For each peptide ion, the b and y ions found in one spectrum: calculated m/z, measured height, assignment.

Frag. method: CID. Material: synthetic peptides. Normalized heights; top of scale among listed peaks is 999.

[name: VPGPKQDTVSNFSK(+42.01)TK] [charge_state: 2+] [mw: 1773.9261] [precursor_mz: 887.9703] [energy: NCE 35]
 Peak m/z Rel. Int.       ion
  838.436       999     y15++
  789.910       689     y14++
  761.399       410     y13++
 1053.557       330        y9
  853.441       300        y7
 1168.584       220       y10
 1296.643       190       y11
  722.383       180        b7
  922.499       130        b9
  823.431       120        b8
 1578.812       110       y14
  505.298       100        y4
 1270.643       100       b12
  412.219        80      b8++
  652.366        80        y5
  766.409        80        y6
  814.918        80     b15++
 1527.780        80       b14
  712.873        70     y12++
  952.510        70        y8
 1123.574        70       b11
 1357.675        70       b13
  418.266        50        y3
  479.298        50        b5
  607.356        40        b6
 1009.531        40       b10
 1521.791        40       y13
 1424.738        30       y12
  764.394        20     b14++
 1628.828        20       b15
  635.825        10     b12++
  679.341        10     b13++

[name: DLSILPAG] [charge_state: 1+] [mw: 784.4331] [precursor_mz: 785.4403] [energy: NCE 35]
 Peak m/z Rel. Int.       ion
  542.318       999        b5
  429.234       170        b4
  710.408       140        b7
  357.213        90        y4
  244.129        50        y3
  639.371        30        b6
  316.150        20        b3
  470.297        10        y5
  557.329        10        y6

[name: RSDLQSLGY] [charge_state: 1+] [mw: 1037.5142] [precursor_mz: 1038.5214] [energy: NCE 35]
 Peak m/z Rel. Int.       ion
  857.448       999        b8
  359.167       739        b3
  600.310       270        b5
  687.342       270        b6
  472.251       210        b4
  800.426       210        b7
  882.420        50        y8
  567.277        40        y5
  795.388        20        y7
  352.187        10        y3
  680.361        10        y6